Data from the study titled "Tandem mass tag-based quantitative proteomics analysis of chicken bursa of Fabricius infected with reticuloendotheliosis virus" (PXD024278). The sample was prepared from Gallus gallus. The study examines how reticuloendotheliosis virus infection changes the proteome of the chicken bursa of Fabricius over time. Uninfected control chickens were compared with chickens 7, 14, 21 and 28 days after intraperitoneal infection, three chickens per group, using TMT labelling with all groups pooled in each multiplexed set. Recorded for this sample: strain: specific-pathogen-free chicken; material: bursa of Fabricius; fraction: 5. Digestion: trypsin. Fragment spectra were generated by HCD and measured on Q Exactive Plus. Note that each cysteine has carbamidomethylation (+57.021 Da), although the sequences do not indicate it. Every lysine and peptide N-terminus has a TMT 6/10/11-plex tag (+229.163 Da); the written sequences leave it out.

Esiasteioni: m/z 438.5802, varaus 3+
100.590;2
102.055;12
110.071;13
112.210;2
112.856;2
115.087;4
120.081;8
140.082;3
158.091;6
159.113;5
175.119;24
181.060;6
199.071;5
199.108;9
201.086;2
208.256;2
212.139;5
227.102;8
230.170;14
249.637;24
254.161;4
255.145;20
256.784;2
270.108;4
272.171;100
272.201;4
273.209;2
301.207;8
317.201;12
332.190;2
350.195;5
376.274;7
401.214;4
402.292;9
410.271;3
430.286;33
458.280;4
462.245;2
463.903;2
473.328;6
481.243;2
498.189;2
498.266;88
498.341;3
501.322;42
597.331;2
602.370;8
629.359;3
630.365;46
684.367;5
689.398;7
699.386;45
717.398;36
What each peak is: [(175.119, "y1 +R"), (272.171, "y2 +P"), (401.214, "y3 +E"), (498.266, "y4 +P"), (249.637, "y4^2+"), (597.331, "y5 +V"), (684.367, "y6 +S"), (317.201, "b1 +S"), (430.286, "b2 +I"), (501.322, "b3 +A"), (630.365, "b4 +E"), (717.398, "b5 +S"), (158.091, "y1-NH3"), (254.161, "y2-H2O"), (255.145, "y2-NH3"), (481.243, "y4-NH3"), (699.386, "b5-H2O"), (402.292, "a2"), (473.328, "a3"), (602.370, "a4"), (689.398, "a5"), (199.108, "internal PE-CO"), (201.086, "internal AE"), (227.102, "internal PE"), (102.055, "immonium E"), (230.170, "cleaved tag")]
Interpretation: SIAESVPEPR [0.99]
Mods: only the fixed ones | Precursor error: -0.2 ppm | Bond coverage: 9 of 9 | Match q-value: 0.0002 | Observed mass: 1312.719 Da | Stretches of unproven order: none